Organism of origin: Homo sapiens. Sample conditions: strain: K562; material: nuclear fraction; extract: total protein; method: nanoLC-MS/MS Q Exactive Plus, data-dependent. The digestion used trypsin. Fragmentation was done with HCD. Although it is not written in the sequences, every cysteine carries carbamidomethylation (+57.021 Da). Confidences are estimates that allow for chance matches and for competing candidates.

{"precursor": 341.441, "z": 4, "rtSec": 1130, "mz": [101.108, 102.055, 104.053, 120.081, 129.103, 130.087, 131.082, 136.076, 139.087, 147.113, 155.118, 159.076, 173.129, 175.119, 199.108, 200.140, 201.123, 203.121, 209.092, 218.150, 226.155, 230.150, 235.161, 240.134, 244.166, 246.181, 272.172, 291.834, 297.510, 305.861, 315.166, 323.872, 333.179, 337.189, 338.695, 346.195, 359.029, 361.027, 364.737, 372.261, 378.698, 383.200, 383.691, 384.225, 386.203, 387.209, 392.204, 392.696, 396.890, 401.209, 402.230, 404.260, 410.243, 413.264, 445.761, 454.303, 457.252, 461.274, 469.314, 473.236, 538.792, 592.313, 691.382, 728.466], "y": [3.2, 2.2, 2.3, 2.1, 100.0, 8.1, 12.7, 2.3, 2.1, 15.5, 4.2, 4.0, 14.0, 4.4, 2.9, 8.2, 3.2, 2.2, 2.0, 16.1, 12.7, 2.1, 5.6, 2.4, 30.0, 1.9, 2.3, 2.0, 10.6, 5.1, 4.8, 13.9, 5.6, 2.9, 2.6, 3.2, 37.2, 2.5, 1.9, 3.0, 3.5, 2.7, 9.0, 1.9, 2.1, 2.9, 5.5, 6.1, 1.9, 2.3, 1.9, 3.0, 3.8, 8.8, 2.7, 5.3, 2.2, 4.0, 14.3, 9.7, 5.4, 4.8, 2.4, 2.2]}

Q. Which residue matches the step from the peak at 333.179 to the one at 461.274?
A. For a gap of 128.095, the match is lysine (K), with residue mass 128.095.

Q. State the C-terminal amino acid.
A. Lysine, K.

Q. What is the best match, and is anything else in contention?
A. SAKADAKVMKDAK (firm, 99%)

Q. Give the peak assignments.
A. K immonium 101.108, M immonium 104.053, y1-H2O 129.103, y1-NH3 130.087, a2 131.082, y1 147.113, b2 159.076, y2-H2O 200.140, y2-NH3 201.123, y2 218.150, y8+++ 297.510, y3-H2O 315.166, y3 333.179, y6++ 346.195, int(AKAD) 386.203, y11+++ 402.230, y7++ 410.243, y8++ 445.761, y4 461.274, b5 473.236, y10++ 538.792, y5 592.313, y6 691.382

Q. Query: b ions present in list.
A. b2 and b5.

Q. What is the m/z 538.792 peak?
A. The peak at m/z 538.792 is y10++: the last 10 residues (ADAKVMKDAK), charge 2+.

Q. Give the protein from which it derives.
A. DNA topoisomerase 1 (TOP1, P11387), residues 667 to 679.

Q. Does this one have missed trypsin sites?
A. Missed cleavages: 3; C-terminal to K3, K7 and K10.